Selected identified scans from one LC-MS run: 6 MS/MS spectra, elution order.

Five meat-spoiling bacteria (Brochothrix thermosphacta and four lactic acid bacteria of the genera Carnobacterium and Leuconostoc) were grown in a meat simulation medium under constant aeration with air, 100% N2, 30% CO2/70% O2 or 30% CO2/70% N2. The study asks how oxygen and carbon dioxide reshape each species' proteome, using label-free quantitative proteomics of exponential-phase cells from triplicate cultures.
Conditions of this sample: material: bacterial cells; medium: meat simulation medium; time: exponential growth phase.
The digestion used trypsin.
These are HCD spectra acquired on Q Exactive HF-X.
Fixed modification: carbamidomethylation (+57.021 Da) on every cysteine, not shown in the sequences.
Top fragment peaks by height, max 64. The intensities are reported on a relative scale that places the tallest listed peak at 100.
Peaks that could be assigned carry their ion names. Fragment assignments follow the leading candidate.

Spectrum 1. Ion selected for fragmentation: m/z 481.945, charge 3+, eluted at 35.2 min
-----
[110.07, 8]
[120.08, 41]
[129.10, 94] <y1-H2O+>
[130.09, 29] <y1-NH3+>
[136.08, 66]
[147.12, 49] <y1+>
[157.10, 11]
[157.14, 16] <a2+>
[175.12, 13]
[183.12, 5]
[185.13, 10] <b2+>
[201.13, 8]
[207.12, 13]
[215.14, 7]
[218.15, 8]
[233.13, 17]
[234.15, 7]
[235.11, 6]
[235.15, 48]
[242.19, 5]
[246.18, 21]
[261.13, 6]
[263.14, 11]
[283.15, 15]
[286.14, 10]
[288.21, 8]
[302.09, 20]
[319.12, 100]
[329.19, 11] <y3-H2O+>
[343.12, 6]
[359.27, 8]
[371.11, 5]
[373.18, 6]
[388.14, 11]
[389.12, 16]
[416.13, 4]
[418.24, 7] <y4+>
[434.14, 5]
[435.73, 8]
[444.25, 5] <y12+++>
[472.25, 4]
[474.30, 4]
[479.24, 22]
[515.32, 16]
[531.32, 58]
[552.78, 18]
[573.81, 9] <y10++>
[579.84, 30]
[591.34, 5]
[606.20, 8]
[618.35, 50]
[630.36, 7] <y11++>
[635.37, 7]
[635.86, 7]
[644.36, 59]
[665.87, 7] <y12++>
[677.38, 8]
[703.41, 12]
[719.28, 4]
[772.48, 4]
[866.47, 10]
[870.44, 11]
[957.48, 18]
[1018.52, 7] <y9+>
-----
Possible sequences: {"LALKLDDEKAAEK": "probable, 90%"}
Chemical formula: C63H110N16O22

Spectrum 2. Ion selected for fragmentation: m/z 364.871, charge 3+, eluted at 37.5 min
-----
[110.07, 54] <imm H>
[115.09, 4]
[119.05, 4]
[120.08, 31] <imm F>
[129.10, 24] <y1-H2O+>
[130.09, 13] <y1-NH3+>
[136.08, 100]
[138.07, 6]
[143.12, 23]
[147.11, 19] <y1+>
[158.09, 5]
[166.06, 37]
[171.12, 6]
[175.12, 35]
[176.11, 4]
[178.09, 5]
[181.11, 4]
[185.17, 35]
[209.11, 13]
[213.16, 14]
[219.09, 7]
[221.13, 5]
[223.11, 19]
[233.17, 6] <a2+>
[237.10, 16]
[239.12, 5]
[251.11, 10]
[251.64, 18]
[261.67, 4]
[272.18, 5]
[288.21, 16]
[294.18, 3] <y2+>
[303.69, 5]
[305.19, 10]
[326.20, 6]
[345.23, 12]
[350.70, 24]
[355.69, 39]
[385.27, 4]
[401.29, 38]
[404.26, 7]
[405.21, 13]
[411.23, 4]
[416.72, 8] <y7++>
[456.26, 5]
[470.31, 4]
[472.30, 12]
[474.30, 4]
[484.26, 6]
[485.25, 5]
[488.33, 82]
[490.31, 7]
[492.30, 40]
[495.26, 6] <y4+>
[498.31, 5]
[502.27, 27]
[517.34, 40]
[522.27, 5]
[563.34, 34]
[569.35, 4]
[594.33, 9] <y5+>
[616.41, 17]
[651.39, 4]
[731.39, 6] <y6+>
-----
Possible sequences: {"LFTHVNSFK": "probable, 90%"}
Chemical formula: C52H77N13O13

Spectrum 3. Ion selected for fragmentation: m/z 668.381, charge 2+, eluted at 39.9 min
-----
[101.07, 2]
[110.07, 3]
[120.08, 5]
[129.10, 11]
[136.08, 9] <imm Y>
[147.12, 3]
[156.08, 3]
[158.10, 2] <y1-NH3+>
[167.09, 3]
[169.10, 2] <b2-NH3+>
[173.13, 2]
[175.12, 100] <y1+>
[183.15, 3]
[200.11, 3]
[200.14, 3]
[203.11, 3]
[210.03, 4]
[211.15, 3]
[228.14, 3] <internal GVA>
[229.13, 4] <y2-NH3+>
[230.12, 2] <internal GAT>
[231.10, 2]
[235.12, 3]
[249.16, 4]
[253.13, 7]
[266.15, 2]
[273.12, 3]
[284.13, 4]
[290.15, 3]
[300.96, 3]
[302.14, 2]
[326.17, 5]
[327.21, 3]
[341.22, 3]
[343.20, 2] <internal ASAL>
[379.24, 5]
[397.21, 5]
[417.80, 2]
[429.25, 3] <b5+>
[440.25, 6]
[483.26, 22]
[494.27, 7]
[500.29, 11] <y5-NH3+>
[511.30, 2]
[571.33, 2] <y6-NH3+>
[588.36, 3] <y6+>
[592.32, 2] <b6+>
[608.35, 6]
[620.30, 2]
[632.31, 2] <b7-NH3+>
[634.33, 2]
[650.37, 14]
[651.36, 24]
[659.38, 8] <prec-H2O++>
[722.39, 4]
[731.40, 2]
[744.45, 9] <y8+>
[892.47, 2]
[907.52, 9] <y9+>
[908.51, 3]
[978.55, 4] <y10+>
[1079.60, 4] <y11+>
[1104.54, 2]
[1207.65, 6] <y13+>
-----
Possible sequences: {"KGATAYGVASALAR": "confident, 99%"}
Chemical formula: C58H98N18O18

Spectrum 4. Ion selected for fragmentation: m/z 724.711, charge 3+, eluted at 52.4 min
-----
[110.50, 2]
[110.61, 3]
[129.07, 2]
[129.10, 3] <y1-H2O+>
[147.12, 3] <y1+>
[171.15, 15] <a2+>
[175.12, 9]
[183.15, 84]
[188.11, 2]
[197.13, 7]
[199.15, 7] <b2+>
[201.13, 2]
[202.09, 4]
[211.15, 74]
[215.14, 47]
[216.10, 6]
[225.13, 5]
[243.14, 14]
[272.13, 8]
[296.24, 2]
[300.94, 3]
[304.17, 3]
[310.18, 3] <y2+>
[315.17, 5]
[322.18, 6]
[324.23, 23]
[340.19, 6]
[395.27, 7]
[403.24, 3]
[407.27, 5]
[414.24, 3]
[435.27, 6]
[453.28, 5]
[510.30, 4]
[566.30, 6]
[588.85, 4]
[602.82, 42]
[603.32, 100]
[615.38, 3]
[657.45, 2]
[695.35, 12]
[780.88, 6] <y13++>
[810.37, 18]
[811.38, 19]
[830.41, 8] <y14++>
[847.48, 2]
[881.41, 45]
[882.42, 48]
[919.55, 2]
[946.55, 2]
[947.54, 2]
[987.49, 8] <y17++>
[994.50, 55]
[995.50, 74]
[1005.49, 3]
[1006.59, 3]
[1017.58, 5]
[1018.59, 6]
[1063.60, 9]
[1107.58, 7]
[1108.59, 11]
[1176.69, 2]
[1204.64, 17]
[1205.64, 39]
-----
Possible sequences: {"VVSNLVADYTSGLEREEYK": "probable, 90%"}
Chemical formula: C95H150N24O34
Probably mixed in: EIPIIADEYVER, 2+, precursor 723.89. Ions: y1+ 175.12, b2+ 243.14, y2+ 304.17, b3+ 340.19, y3+ 403.24, b4+ 453.28, y5+ 695.35, y6+ 810.37, y7+ 881.41, y8+ 994.50, y9+ 1107.58, y10+ 1204.64

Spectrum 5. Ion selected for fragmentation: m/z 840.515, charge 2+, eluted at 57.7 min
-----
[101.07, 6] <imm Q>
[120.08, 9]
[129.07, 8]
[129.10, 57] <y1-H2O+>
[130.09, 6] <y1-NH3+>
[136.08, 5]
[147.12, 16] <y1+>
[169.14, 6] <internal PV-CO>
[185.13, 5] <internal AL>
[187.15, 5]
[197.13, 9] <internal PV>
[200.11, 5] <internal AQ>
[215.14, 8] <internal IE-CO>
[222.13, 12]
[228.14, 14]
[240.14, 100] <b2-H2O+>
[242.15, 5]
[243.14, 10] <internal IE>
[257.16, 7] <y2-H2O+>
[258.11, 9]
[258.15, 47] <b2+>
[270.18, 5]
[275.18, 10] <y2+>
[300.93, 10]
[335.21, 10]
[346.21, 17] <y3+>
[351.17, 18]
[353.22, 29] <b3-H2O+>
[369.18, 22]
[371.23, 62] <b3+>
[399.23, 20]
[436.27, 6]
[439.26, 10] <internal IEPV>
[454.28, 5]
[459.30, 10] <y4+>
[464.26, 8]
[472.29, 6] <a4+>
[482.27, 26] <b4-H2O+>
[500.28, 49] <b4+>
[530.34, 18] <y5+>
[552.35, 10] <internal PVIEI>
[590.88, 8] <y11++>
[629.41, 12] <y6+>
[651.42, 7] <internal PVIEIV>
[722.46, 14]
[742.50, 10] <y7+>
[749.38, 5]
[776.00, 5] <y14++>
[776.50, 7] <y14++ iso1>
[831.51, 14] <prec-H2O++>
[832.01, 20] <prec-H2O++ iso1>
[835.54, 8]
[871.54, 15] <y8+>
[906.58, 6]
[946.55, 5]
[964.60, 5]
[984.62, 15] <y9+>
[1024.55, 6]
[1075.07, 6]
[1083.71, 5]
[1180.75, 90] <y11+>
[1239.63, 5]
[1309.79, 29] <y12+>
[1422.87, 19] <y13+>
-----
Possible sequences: {"EKIEPVIEIVALAQK": "confident, 99%"}
Chemical formula: C77H134N18O23

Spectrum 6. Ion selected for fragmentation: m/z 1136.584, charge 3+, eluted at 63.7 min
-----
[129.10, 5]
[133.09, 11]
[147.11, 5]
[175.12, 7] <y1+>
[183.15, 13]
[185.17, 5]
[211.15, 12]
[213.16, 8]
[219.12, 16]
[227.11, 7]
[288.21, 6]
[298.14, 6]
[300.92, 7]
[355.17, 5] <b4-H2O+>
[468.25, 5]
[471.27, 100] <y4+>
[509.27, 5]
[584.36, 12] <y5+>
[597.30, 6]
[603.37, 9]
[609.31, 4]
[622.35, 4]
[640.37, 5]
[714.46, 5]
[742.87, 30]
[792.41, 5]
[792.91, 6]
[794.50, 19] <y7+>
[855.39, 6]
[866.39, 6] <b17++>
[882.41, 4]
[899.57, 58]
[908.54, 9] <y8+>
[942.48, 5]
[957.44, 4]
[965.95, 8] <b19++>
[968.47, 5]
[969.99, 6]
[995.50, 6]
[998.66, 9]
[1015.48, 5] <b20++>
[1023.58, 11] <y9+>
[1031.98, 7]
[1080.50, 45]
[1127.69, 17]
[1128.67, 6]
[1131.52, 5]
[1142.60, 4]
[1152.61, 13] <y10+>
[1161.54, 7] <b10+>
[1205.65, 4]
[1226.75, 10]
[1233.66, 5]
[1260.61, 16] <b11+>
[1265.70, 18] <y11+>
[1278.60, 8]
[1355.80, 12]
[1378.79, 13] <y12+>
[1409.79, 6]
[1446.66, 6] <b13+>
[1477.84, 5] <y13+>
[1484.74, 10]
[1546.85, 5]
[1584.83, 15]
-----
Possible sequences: {"AVSDFDHLFEVGEGGNGAQVIIEDNPLLPQAR": "probable, 90%"}
Chemical formula: C150H231N41O50
Probably mixed in: LPPEGQEMIFYLMDNGGYAK, 2+, precursor 1137.05. Ions: y1+ 147.11, b2+ 211.15, b8+ 882.41, b9+ 995.50, y10+ 1131.52, y11+ 1278.60